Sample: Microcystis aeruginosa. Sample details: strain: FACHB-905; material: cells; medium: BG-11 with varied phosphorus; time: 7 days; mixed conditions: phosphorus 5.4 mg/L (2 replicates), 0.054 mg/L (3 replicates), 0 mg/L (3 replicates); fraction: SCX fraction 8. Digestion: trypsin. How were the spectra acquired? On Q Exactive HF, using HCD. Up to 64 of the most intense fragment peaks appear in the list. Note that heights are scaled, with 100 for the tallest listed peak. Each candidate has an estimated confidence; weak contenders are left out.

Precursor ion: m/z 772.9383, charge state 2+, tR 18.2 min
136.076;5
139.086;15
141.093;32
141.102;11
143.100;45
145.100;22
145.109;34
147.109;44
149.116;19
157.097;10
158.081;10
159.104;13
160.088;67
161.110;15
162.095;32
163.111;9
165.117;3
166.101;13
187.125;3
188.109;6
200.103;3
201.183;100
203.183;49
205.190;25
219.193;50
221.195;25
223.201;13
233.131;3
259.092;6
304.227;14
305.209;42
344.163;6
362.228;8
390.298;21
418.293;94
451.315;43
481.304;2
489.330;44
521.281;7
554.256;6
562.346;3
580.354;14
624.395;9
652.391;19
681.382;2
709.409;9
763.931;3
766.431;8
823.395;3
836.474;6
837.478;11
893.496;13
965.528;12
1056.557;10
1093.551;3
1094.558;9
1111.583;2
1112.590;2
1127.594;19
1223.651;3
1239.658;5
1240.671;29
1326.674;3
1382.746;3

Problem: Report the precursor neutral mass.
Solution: The expression (m/z − 1.00728) × 2 evaluates to 1543.862 Da.

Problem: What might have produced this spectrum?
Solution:
* (+304.21)-IAYGGAQEK(+304.21) [probable]

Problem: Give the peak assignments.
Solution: 418.293 (b1), 489.330 (b2), 451.315 (y1), 305.209 (intact tag), 390.298 (a1), 652.391 (b3), 1127.594 (y8), 580.354 (y2), 893.496 (y6), 965.528 (b7), 837.478 (b6), 1056.557 (y7), 624.395 (a3), 1094.558 (b8), 709.409 (b4), 766.431 (b5), 836.474 (y5), 136.076 (imm. Y), 763.931 (parent-18^2), 562.346 (y2-18)

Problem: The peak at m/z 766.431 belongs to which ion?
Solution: The peak at m/z 766.431 comes from b5, that is, the first 5 residues (IAYGG), charge 1+.

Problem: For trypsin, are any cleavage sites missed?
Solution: No missed cleavages.